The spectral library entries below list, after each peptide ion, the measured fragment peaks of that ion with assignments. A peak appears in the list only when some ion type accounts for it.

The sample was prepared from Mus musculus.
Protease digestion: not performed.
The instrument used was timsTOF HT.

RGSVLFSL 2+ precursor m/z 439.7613
219.13 46 = y2
366.20 20 = y3
372.24 117 = a4
400.23 297 = b4
430.76 22 = p-H2O^2
485.32 428 = a5
513.32 1000 = b5
632.39 707 = a6
643.37 23 = b6-NH3
660.38 709 = b6
719.42 232 = a7
729.40 64 = b7-H2O
747.41 309 = b7
Reliability: 0.95

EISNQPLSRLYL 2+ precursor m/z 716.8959
215.14 113 = a2
295.17 93 = y2
312.16 66 = b3-H2O
330.14 39 = internal SNQ
426.20 63 = b4-H2O
454.28 47 = internal PLSR
513.27 71 = b9^2
554.26 221 = b5-H2O
555.24 37 = b5-NH3
564.35 128 = y4
569.82 89 = b10^2
572.27 187 = b5
651.38 237 = y5
708.38 75 = p-NH3^2
730.42 30 = internal PLSRLY
861.52 1000 = y7
972.55 40 = y8-NH3
989.57 62 = y8
1138.63 30 = b10
1173.63 40 = y10-NH3
1190.65 68 = y10
1191.66 79 = y10 iso1
Reliability: 0.99

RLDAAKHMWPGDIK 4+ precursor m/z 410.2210
260.20 146 = y2
270.11 716 = internal PGD
349.18 151 = y6-H2O^2
368.19 245 = b3-NH3
370.53 187 = b9^3
385.22 835 = b3
387.72 1000 = b7-H2O^2
432.24 158 = y4
438.25 93 = b4-H2O
439.23 124 = b4-NH3
456.26 129 = b4
462.25 675 = b8^2
527.30 131 = b5
529.30 606 = y5
555.28 368 = b9^2
583.29 96 = y10-NH3^2
655.39 520 = b6
792.44 94 = b7
Reliability: 0.99

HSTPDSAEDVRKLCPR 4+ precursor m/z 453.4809
225.10 157 = b2
326.15 257 = b3
375.19 124 = y3
436.27 1000 = y7^2
493.78 549 = y8^2
499.30 160 = internal DVRK
538.22 160 = b5
549.30 314 = y9-H2O^2
558.30 580 = y9^2
558.80 635 = y9^2 iso1
593.82 461 = y10^2
607.24 154 = b6-H2O
616.36 143 = y5
625.25 289 = b6
628.33 118 = y11-H2O^2
628.82 160 = y11-NH3^2
637.34 473 = y11^2
694.85 315 = y12^2
Reliability: 0.99

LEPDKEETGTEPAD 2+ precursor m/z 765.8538
243.13 26 = b2
302.13 595 = y3
342.13 29 = internal EPD
413.16 33 = y4-H2O
431.18 117 = y4
532.23 35 = y5
571.24 26 = y6-H2O
589.24 46 = y6
599.27 68 = internal PDKEE
615.28 63 = b11^2
635.78 53 = y12-H2O^2
644.78 1000 = y12^2
690.30 46 = y7
699.33 47 = b13^2
712.35 72 = b6
757.34 61 = p-NH3^2
942.44 23 = b8
1211.54 58 = b11-H2O
1229.56 178 = b11
1288.55 35 = y12
Reliability: 0.90

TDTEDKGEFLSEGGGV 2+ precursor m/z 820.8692
274.10 140 = internal SEG
289.15 449 = y4
400.18 142 = y5-H2O
418.19 593 = y5
505.23 1000 = y6
562.19 128 = b5
568.76 218 = b10^2
618.31 125 = y7
667.78 170 = b12-H2O^2
705.31 248 = b13^2
712.83 128 = y14^2
733.82 613 = b14^2
753.34 161 = b15-H2O^2
811.86 235 = p-H2O^2
812.37 257 = p-NH3^2
951.44 115 = y10
1136.52 245 = b10
1206.54 125 = b11-NH3
Reliability: 0.99